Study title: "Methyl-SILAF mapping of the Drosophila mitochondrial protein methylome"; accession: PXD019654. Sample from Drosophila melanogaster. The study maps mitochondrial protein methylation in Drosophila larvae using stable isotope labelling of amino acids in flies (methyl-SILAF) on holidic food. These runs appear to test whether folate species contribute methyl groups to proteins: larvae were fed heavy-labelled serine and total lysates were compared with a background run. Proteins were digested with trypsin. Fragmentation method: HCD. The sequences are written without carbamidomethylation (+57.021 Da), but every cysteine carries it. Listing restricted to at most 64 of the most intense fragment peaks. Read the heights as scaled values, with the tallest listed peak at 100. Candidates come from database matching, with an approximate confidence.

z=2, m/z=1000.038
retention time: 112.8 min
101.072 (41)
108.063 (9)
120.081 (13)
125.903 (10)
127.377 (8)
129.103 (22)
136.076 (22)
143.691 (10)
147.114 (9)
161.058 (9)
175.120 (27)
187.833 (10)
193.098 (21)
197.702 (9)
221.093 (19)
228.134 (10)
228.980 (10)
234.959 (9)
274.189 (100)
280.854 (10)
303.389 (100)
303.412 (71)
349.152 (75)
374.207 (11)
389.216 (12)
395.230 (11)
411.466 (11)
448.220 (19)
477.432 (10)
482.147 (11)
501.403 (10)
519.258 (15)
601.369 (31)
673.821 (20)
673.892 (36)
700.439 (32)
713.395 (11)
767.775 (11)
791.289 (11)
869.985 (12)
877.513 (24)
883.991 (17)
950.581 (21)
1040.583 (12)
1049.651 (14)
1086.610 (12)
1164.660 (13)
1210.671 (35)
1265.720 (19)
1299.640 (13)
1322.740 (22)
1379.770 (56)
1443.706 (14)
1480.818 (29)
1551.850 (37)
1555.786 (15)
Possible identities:
- GYQVATGGTDVHLVLVDVR (confidence 99%)
Modifications: none; Chemical formula: C88H143N25O28; Calculated monoisotopic mass: 1998.0534 Da; Intensity explained: 51%; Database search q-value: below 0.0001; Precursor neutral mass: 1998.061 Da; Order taken from the database: G1-Y2, T9-D10, H12-L13, L15-V16
Peak identities:
101.072 (41) [imm Q]
108.063 (9) [unknown]
120.081 (13) [unknown]
125.903 (10) [unknown]
127.377 (8) [unknown]
129.103 (22) [unknown]
136.076 (22) [imm Y]
143.691 (10) [unknown]
147.114 (9) [unknown]
161.058 (9) [unknown]
175.120 (27) [y1]
187.833 (10) [unknown]
193.098 (21) [a2]
197.702 (9) [unknown]
221.093 (19) [b2]
228.134 (10) [internal-QV]
228.980 (10) [unknown]
234.959 (9) [unknown]
274.189 (100) [y2]
280.854 (10) [unknown]
303.389 (100) [unknown]
303.412 (71) [unknown]
349.152 (75) [b3]
374.207 (11) [unknown]
389.216 (12) [y3]
395.230 (11) [unknown]
411.466 (11) [unknown]
448.220 (19) [b4]
477.432 (10) [unknown]
482.147 (11) [unknown]
501.403 (10) [unknown]
519.258 (15) [b5]
601.369 (31) [y5]
673.821 (20) [unknown]
673.892 (36) [unknown]
700.439 (32) [y6]
713.395 (11) [unknown]
767.775 (11) [unknown]
791.289 (11) [unknown]
869.985 (12) [unknown]
877.513 (24) [unknown]
883.991 (17) [unknown]
950.581 (21) [y8]
1040.583 (12) [unknown]
1049.651 (14) [y9]
1086.610 (12) [unknown]
1164.660 (13) [unknown]
1210.671 (35) [unknown]
1265.720 (19) [y11]
1299.640 (13) [b13]
1322.740 (22) [y12]
1379.770 (56) [y13]
1443.706 (14) [unknown]
1480.818 (29) [y14]
1551.850 (37) [y15]
1555.786 (15) [unknown]